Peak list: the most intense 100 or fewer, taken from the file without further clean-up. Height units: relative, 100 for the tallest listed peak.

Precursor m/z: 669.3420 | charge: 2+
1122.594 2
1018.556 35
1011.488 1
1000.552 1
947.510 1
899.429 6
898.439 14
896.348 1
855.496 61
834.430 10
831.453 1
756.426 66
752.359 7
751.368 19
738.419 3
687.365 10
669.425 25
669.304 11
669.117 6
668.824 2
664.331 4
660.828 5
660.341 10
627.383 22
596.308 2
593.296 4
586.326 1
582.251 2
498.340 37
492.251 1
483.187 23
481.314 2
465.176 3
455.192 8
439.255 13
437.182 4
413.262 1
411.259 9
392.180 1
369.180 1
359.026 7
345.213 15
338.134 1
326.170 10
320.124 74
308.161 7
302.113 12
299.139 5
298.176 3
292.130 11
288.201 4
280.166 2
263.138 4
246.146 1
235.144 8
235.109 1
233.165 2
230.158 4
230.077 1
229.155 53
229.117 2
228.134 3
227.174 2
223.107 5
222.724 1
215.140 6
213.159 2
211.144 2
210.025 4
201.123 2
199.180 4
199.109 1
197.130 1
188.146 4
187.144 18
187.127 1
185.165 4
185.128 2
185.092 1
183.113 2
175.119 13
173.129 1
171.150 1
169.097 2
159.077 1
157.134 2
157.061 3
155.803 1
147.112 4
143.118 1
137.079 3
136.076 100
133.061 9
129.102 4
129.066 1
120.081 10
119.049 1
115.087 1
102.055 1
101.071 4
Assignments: 175.119 y1, 288.201 y2, 498.340 y4, 627.383 y5, 756.426 y6, 855.496 y7, 1018.556 y8, 157.061 b1, 320.124 b2, 483.187 b3, 582.251 b4, 481.314 y4-NH3, 738.419 y6-H2O, 1000.552 y8-H2O, 302.113 b2-H2O, 465.176 b3-H2O, 129.066 a1, 292.130 a2, 455.192 a3, 660.341 prec-H2O++, 660.828 prec-NH3++, 199.180 int LL-CO, 201.123 int VE-CO, 211.144 int PL, 227.174 int LL, 229.117 int VE, 235.144 int YV-CO, 263.138 int YV, 392.180 int YVE, 101.071 imm Q, 102.055 imm E, 136.076 imm Y, 137.079 imm Y M+1
Assignment: [+27.9949]-QYYVEEPLLR
Confidence: fairly confident
Calculated monoisotopic mass: 1336.6663 Da; Precursor mass error: +2.3 ppm; Share of listed intensity explained: 59%; Order not shown by the fragments: P7-L8

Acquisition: The sample originates from Arabidopsis thaliana. Sample details: strain: Col-0; material: root; treatment: biotin 150 µM, 1 h; extract: streptavidin pull-down of biotinylated proteins. The proteins had been digested by trypsin. Analysis was carried out on Q Exactive HF. Fragment peaks have been charge-reduced to 1+ wherever their charge could be determined.